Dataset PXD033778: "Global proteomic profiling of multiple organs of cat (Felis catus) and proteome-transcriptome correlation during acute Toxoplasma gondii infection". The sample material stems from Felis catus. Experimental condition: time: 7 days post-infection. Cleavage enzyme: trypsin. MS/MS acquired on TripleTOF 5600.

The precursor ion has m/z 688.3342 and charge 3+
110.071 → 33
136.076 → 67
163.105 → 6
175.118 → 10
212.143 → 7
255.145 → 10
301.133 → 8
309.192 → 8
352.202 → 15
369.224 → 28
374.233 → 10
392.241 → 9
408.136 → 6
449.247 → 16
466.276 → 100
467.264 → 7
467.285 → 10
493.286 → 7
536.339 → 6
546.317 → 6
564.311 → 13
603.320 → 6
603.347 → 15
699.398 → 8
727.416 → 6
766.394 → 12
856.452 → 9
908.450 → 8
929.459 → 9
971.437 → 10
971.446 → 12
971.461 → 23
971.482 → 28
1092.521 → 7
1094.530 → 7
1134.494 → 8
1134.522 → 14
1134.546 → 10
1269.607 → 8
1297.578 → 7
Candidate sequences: {"(itraq8)-STAYEDYYYHPPPR": "firm, 99%"}
Molecular formula: C89[13C]7H131N22[15N]O28
Monoisotopic mass: 2061.9739 Da
Bonds covered: 8 of 13
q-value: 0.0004
Taxon: Felis catus
Fragment ions: H immonium (110.071); Y immonium (136.076); y1 (175.118); y2-NH3 (255.145); y3-NH3 (352.202); y3 (369.224); b1 (392.241); internal YED (408.136); y4-NH3 (449.247); y4 (466.276); b2 (493.286); a3 (536.339); b3-H2O (546.317); y6 (766.394); y7 (929.459); b6 (971.461); y8 (1092.521); b7 (1134.522); b8 (1297.578)